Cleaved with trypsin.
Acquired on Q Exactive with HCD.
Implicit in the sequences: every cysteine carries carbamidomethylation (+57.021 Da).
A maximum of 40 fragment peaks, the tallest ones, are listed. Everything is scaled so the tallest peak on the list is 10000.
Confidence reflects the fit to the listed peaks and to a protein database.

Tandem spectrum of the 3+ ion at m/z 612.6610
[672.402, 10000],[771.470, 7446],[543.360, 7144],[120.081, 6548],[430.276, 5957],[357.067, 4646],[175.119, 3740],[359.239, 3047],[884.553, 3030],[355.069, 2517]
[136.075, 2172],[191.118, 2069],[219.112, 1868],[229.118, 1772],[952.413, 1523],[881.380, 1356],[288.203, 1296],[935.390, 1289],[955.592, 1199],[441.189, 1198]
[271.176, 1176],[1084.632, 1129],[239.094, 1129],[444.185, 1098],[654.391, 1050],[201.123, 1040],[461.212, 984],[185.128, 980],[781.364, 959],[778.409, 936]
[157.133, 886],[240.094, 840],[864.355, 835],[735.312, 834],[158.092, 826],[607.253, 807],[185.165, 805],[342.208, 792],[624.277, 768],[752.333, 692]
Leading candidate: FAAGNYQEALVELAALR
P(correct): 99%
Modifications: none; Formula: C83H130N22O25; Theoretical neutral mass: 1834.9577 Da; Precursor mass error: +1.9 ppm; Backbone bonds with an ion: 13 of 16; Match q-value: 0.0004; Neutral mass: 1834.961 Da; Cleavage: one end was not made by the enzyme
Peak identities:
[672.402, 10000] y6,[771.470, 7446] y7,[543.360, 7144] y5,[120.081, 6548] imm. F,[430.276, 5957] y4,[357.067, 4646] unassigned,[175.119, 3740] y1,[359.239, 3047] y3,[884.553, 3030] y8,[355.069, 2517] unassigned
[136.075, 2172] imm. Y,[191.118, 2069] a2,[219.112, 1868] b2,[229.118, 1772] int(VE),[952.413, 1523] b9,[881.380, 1356] b8,[288.203, 1296] y2,[935.390, 1289] b9-17,[955.592, 1199] y9,[441.189, 1198] unassigned
[271.176, 1176] y2-17,[1084.632, 1129] y10,[239.094, 1129] unassigned,[444.185, 1098] b5-17,[654.391, 1050] y6-18,[201.123, 1040] int(VE-28),[461.212, 984] b5,[185.128, 980] int(AL),[781.364, 959] unassigned,[778.409, 936] unassigned
[157.133, 886] int(AL-28),[240.094, 840] unassigned,[864.355, 835] b8-17,[735.312, 834] b7-17,[158.092, 826] y1-17,[607.253, 807] b6-17,[185.165, 805] unassigned,[342.208, 792] unassigned,[624.277, 768] b6,[752.333, 692] b7